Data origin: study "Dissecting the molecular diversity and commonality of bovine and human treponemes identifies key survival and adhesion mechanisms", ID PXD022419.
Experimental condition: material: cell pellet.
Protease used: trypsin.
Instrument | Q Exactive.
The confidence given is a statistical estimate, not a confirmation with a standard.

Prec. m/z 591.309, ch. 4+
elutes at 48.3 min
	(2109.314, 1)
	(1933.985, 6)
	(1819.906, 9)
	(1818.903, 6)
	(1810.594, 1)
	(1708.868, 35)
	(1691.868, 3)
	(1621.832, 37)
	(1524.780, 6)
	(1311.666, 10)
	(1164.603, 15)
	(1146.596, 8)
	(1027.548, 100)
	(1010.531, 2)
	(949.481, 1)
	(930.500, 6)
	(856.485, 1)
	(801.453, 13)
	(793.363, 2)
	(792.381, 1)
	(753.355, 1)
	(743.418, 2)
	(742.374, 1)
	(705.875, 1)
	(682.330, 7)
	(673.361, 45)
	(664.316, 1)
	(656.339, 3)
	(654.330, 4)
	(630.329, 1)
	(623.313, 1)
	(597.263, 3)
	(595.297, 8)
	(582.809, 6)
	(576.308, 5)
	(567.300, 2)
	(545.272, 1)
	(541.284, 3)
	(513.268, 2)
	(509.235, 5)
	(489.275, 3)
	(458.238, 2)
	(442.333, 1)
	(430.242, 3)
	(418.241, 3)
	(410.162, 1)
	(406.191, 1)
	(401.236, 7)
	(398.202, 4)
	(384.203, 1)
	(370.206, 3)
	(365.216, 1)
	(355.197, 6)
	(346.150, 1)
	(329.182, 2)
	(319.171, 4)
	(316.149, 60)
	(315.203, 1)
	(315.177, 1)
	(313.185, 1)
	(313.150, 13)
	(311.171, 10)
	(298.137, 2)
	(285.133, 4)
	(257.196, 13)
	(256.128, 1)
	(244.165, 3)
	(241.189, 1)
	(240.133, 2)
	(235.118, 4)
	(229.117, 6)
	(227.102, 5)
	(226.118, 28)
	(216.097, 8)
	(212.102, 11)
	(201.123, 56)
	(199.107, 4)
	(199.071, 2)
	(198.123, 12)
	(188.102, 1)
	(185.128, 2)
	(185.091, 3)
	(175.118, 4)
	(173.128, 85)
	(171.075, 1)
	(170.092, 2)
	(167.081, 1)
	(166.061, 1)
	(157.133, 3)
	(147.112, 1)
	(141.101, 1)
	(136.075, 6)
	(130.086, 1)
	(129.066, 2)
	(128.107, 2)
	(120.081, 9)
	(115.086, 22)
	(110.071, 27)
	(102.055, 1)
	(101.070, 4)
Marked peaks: {"175.118": "y1", "319.171": "y3", "418.241": "y4", "489.275": "y5", "576.308": "y6", "673.361": "y7", "801.453": "y8", "401.236": "y8^2+", "930.500": "y9", "1027.548": "y10", "1164.603": "y11", "582.809": "y11^2+", "1311.666": "y12", "656.339": "y12^2+", "705.875": "y13^2+", "1524.780": "y14", "1621.832": "y15", "541.284": "y15^3+", "1708.868": "y16", "1933.985": "y18", "201.123": "b2", "316.149": "b3", "1010.531": "y10-NH3", "1146.596": "y11-H2O", "1818.903": "y17-H2O", "1819.906": "y17-NH3", "298.137": "b3-H2O", "173.128": "a2", "167.081": "SP-H2O internal", "185.091": "SP internal", "188.102": "QS-CO internal", "198.123": "PQ-CO internal", "199.107": "PE-CO internal", "212.102": "PN internal", "216.097": "QS internal", "226.118": "PQ internal", "227.102": "PE internal", "229.117": "LD internal", "235.118": "HP internal", "256.128": "PSA internal", "285.133": "FH internal", "311.171": "PNV internal", "313.150": "PQS internal", "313.185": "KPS internal", "355.197": "PEK internal", "384.203": "VFH internal", "398.202": "SPNV internal", "458.238": "PNVF internal", "595.297": "PNVFH internal", "623.313": "PQSPNV internal", "101.070": "imm Q", "102.055": "imm E", "110.071": "imm H", "120.081": "imm F"}
ID: SLDLPQSPNVFHPEKPSAVGSR
Assignment confidence: 99%
Modified residues: none
Chemical formula: C104H164N30O33
Matched intensity: 85%
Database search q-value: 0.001
From protein: Cytoplasmic filament protein A (HMPREF9195_01618, A0AA87TEN0)
Location: 3-24
Peptide ends: one end was not made by the enzyme